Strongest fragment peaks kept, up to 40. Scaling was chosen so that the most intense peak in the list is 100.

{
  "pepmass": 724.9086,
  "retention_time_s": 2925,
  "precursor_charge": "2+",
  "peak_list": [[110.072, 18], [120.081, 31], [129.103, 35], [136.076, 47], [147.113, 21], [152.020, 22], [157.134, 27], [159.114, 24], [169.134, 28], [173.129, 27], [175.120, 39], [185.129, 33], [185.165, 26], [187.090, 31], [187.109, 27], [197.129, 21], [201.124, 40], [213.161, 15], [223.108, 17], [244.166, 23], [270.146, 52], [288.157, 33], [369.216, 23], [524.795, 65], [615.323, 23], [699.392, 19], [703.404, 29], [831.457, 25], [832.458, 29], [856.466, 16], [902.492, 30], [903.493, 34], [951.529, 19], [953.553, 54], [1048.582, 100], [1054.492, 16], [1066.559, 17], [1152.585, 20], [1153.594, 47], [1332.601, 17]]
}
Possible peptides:
#1 SVTLPPSEGIPVPR (probable, 90%)
Theoretical neutral mass: 1447.8035 Da; Mass error: -0.6 ppm; Intensity explained: 29%; Bond coverage: 5 of 13; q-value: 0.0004; Order not fixed by the main ion series: S1-V2, P6-P13
Peak assignments: a(2) 159.114; y(1) 175.120; b(2) 187.109; b(3)-H2O 270.146; b(3) 288.157; y(10)++ 524.795; y(9) 951.529; y(10) 1048.582

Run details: Peptides were produced with trypsin as the protease. The spectra were recorded with HCD fragmentation.